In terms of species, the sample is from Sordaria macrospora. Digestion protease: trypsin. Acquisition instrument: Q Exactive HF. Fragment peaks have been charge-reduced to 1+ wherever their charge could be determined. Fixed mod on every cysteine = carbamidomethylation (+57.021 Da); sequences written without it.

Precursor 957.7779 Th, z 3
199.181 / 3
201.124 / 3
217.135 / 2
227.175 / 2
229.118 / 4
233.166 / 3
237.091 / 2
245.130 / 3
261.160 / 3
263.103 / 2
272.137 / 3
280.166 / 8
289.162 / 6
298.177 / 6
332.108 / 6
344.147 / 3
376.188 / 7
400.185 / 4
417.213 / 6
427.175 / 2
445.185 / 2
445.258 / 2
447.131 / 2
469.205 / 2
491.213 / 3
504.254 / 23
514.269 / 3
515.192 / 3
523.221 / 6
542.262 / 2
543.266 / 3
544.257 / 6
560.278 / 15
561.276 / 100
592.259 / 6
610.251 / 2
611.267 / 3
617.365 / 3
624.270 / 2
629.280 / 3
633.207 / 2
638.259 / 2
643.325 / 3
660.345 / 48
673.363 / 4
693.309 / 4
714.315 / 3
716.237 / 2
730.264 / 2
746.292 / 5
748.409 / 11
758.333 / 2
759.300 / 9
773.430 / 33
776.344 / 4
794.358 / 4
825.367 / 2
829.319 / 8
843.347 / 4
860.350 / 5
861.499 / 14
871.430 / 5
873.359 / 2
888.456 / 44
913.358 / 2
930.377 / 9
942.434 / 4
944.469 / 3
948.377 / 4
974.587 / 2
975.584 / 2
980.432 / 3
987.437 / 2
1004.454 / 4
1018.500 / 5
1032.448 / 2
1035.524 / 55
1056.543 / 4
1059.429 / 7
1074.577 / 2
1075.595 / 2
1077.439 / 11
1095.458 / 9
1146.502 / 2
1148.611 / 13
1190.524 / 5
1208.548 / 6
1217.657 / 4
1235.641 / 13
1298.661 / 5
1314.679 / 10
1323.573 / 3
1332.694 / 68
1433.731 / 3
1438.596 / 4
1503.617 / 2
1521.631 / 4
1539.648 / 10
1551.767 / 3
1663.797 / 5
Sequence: IDGNCWTTFIDDTPSLFDLVGSQNR (prob. 0.99)
Modifications: only the fixed ones
Monoisotopic mass: 2870.3181 Da
Mass error: -2.2 ppm
Backbone bonds with an ion: 17 of 24
Protein match: Pyruvate carboxylase (SMACR_05967, A0A8S8ZUM7)
Species: Sordaria macrospora
Neutral mass: 2870.312 Da
Residues the ladder does not order: I1-D2, G3-N4, C5-W6, T7-F9, S22-Q23, N24-R25
Explained peaks: 201.124 -> a2; 229.118 -> b2; 233.166 -> int FI-CO; 261.160 -> int FI; 263.103 -> int FD; 272.137 -> y2-NH3; 280.166 -> int PSL-H2O; 289.162 -> y2; 298.177 -> int PSL; 332.108 -> int DDT; 344.147 -> int IDD; 376.188 -> int FID; 400.185 -> b4; 447.131 -> int DGNC; 491.213 -> int FIDD; 504.254 -> y4; 543.266 -> y5-H2O; 561.276 -> y5; 660.345 -> y6; 746.292 -> b6; 773.430 -> y7; 871.430 -> y8-NH3; 888.456 -> y8; 930.377 -> b8-H2O; 1018.500 -> y9-NH3; 1035.524 -> y9; 1077.439 -> b9-H2O; 1095.458 -> b9; 1148.611 -> y10; 1190.524 -> b10-H2O; 1208.548 -> b10; 1235.641 -> y11; 1314.679 -> y12-H2O; 1323.573 -> b11; 1332.694 -> y12; 1433.731 -> y13; 1438.596 -> b12; 1521.631 -> b13-H2O; 1539.648 -> b13; 1663.797 -> y15